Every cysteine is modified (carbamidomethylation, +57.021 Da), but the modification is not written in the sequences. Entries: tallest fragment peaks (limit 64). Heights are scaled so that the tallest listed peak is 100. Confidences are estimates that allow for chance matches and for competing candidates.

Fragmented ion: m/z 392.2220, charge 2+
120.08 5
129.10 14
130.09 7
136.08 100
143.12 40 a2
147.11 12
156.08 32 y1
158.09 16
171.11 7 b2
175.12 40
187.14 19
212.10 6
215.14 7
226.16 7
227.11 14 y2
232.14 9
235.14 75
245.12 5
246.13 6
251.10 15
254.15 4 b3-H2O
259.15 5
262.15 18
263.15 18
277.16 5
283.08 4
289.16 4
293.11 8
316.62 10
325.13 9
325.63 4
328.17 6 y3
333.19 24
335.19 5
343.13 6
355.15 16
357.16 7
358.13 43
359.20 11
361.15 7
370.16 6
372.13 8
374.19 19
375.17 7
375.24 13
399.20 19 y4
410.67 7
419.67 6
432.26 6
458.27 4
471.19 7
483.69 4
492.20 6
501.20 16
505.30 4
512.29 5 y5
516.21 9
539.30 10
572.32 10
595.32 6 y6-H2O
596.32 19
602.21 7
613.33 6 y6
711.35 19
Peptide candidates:
1. GITIATAH: 0.90
Mods: none | Monoisotopic mass: 782.4287 Da | Share of listed intensity explained: 16% | Bonds covered: 6 of 7 | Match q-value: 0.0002 | Measured neutral mass: 782.429 Da | Specificity: one end was not made by the enzyme | Residues whose order the peaks leave open: G1-I2

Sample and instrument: The sample material stems from Moorella thermoacetica ATCC 39073. Recorded for this sample: strain: ATCC 39073. Digested with trypsin. Peptides were fragmented with HCD and the spectra were recorded on Orbitrap Fusion Lumos.